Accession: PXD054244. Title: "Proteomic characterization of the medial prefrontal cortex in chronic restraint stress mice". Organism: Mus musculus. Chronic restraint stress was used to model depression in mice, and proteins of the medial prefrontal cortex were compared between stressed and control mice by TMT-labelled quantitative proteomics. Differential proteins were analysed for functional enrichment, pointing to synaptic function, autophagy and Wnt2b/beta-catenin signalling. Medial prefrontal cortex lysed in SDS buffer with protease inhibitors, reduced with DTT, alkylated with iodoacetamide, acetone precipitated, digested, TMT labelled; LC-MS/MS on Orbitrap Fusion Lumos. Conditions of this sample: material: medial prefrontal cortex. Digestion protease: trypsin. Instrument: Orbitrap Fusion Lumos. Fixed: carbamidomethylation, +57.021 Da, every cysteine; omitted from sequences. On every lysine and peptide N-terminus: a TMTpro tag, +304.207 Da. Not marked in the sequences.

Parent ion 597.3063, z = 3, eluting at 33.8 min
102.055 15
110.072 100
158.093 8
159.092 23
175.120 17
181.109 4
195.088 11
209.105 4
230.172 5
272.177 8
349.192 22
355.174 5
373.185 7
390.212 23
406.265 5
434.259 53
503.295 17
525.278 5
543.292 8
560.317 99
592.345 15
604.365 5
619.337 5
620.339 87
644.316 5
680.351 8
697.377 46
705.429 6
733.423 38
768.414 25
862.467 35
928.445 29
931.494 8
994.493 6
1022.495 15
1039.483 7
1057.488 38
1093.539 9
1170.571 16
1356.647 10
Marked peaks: 110.07: imm. H | 560.32: y6 | 620.34: b2 | 434.26: b1 | 697.38: y7 | 1057.49: y10 | 733.42: b3 | 862.47: b4 | 928.45: y9 | 768.41: y8 | 390.21: y4 | 159.09: imm. W | 349.19: y7++ | 175.12: y1 | 503.30: y5 | 1170.57: y11 | 592.35: a2 | 102.06: imm. E | 1022.50: b5 | 195.09: internal-HG | 1356.65: y12 | 1093.54: b6 | 158.09: y1-NH3 | 680.35: y7-NH3 | 543.29: y6-NH3 | 373.19: y4-NH3 | 1039.48: y10-H2O | 705.43: a3 | 406.27: a1 | 644.32: b8++ | 181.11: internal-AH-CO | 209.11: internal-AH
Likeliest peptide: EWIECAHGIGGTR
P(correct): 0.99
Alternatives: none found
Modifications: only the fixed ones
Calculated mass: 1788.8902 Da
Precursor mass error: +3.8 ppm
Share of listed intensity explained: 95%
Source protein: NADH dehydrogenase [ubiquinone] iron-sulfur protein 5 (Ndufs5, Q99LY9)
Species: Mus musculus
Neutral mass: 1788.897 Da
Order not shown by the fragments: G10-T12